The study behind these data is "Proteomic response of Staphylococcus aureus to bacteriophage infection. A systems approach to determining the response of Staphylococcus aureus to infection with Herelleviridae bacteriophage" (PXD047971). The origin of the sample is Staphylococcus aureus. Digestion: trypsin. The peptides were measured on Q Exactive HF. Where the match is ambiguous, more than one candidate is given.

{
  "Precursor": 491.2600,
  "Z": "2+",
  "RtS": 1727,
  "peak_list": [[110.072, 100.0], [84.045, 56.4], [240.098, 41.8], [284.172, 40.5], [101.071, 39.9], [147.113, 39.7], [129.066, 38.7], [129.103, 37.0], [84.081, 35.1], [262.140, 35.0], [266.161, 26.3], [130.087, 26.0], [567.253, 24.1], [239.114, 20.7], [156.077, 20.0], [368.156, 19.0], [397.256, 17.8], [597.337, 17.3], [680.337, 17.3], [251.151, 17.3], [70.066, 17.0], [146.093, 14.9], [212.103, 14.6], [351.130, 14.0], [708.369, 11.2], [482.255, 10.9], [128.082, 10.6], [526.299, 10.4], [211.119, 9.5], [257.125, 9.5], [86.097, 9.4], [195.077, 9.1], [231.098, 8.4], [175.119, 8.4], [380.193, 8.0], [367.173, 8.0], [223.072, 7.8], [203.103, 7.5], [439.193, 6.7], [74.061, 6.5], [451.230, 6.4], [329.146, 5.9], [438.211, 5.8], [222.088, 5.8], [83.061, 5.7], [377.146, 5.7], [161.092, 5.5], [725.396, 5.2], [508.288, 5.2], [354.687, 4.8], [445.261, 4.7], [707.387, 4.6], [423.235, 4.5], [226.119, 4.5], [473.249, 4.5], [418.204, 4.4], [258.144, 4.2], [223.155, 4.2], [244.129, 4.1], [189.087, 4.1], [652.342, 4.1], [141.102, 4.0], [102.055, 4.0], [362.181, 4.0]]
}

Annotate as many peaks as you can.
- 147.113: y1 +K
- 284.172: y2 +H
- 397.256: y3 +L
- 526.299: y4 +E
- 597.337: y5 +A
- 725.396: y6 +Q
- 257.125: b2 +QQ
- 418.204: b7²⁺
- 129.103: y1-H2O
- 130.087: y1-NH3
- 266.161: y2-H2O
- 508.288: y4-H2O
- 707.387: y6-H2O
- 708.369: y6-NH3
- 354.687: y6-NH3²⁺
- 239.114: b2-H2O
- 240.098: b2-NH3
- 367.173: b3-H2O
- 368.156: b3-NH3
- 438.211: b4-H2O
- 439.193: b4-NH3
- 567.253: b5-H2O
- 680.337: b6-H2O
- 101.071: a1
- 482.255: prec-H2O²⁺
- 223.155: internal-LH-CO
- 251.151: internal-LH
- 329.146: internal-QAE
- 362.181: internal-ELH-H2O
- 380.193: internal-ELH
- 451.230: internal-AELH
- 84.045: immonium E-H2O
- 84.081: immonium K-NH3
- 86.097: immonium L/I
- 102.055: immonium E
- 110.072: immonium H

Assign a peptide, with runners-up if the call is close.
QQQAELHK
Confidence: 99%

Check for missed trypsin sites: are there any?
It has none.